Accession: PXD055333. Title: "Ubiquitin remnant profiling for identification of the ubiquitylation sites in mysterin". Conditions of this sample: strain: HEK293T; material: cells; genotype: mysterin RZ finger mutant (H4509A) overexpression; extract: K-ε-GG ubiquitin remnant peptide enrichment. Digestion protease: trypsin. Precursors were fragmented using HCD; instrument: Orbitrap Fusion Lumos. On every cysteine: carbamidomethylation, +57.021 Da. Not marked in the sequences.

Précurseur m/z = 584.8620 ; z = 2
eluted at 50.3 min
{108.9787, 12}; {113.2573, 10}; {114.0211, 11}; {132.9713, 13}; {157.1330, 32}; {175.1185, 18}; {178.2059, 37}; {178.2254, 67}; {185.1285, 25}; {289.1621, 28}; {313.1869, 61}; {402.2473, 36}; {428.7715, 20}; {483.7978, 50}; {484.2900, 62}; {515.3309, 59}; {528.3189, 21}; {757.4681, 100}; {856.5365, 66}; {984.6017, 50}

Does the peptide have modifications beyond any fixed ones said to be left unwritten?
Yes, it carries a diglycine remnant of ubiquitin on K5.

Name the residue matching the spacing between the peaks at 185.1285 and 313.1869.
Gap of 128.0584 observed, consistent with residue mass 128.0586 for glutamine (Q).

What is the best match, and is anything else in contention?
LAQVK(+114.04)LLNR [99%]

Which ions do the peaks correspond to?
{"a2": 157.13, "y1": 175.12, "b2": 185.13, "y2": 289.16, "b3": 313.19, "y3": 402.25, "y6^2": 428.77, "y7-NH3^2": 484.29, "y4": 515.33, "y8^2": 528.32, "y5": 757.47, "y6": 856.54, "y7": 984.60}